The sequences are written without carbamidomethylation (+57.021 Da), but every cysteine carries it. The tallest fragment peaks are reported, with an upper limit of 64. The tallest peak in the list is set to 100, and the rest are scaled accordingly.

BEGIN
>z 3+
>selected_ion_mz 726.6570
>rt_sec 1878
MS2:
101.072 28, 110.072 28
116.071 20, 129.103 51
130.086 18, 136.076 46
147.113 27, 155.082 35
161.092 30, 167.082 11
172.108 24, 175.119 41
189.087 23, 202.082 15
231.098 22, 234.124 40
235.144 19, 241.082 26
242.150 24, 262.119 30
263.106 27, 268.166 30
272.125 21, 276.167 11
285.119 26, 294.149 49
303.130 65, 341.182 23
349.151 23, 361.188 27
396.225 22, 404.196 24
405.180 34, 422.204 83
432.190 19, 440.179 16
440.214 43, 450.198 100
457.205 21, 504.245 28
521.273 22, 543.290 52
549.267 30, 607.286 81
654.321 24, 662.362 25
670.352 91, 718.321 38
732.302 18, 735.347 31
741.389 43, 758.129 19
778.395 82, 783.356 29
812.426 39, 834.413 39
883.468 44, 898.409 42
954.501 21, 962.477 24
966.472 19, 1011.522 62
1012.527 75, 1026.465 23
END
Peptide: TSNFVPSSANM(ox)QYQGQQM(ox)K
Assignment confidence: 99%
Next best: none
Molecular formula: C90H140N26O33S2 | Monoisotopic mass: 2176.9518 Da | Share of listed intensity explained: 48% | Bond coverage: 11 of 18 | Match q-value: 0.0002 | Protein: RNA-binding protein 33 (RBM33, Q96EV2) | Residues: 890-908 | Observed mass: 2176.949 Da | Residues the ladder does not order: T1-S2, P6-M11, G15-Q16
Assignments:
101.072 → imm. Q
129.103 → y1-H2O
130.086 → y1-NH3
136.076 → imm. Y
147.113 → y1
161.092 → a2
189.087 → b2
272.125 → int(PSS)
285.119 → b3-H2O
294.149 → y2
303.130 → b3
349.151 → int(SNF)
361.188 → int(NFV)
404.196 → y3-H2O
405.180 → y3-NH3
422.204 → y3
432.190 → b4-H2O
450.198 → b4
457.205 → int(PSSAN)
521.273 → a5
543.290 → y5-CH4SO
549.267 → b5
607.286 → y5
718.321 → y6-NH3
735.347 → y6
834.413 → y7-CH4SO
898.409 → y7
1026.465 → y8

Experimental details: Sample conditions: material: SDS-PAGE gel band of immunoprecipitate; treatment: immunoprecipitation with monoclonal antibody; extract: antibody pull-down, in-gel digest. The sample was digested using trypsin. Ion dissociation was performed by HCD.